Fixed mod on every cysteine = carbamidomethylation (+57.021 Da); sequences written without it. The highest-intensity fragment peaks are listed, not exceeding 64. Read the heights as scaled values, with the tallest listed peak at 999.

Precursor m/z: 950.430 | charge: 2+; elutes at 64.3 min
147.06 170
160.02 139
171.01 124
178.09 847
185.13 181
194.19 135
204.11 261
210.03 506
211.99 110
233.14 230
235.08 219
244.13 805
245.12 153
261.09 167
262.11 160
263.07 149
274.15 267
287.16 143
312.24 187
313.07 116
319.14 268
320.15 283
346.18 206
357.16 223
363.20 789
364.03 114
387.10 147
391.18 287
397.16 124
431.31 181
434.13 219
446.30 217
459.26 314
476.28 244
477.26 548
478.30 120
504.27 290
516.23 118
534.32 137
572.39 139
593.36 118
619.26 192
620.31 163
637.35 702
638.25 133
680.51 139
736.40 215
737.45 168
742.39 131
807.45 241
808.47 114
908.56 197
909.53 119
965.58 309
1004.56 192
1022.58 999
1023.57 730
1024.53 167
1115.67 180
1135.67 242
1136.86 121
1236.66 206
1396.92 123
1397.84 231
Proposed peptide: AGDFICTLGGTAVCGTDGK
Confidence: confident
Molecular formula: C78H126N22O29S2
Theoretical neutral mass: 1898.8502 Da
Matched intensity: 54%
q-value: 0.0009
Neutral mass: 1898.845 Da
Residues whose order the peaks leave open: A1-D3, G15-T16
Annotated peaks: y1 at 147.06 | y2 at 204.11 | y3 at 319.14 | y5 at 477.26 | y6 at 637.35 | y7 at 736.40 | y8 at 807.45 | y9 at 908.56 | y10 at 965.58 | y11 at 1022.58 | y12 at 1135.67 | y13 at 1236.66 | b3 at 244.13 | b4 at 391.18 | b5 at 504.27 | y5-H2O at 459.26 | y11-H2O at 1004.56 | a4 at 363.20 | a5 at 476.28 | y6-H2O or y13++ at 619.26 | y5 M+1 at 478.30 | y6 M+1 at 638.25 | y8 M+1 at 808.47 | y9 M+1 at 909.53 | y11 M+1 at 1023.57 | y12 M+1 at 1136.86

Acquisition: Protein cleavage by trypsin. Precursor fragmentation: HCD. Fragment tolerance: 0.5 m/z.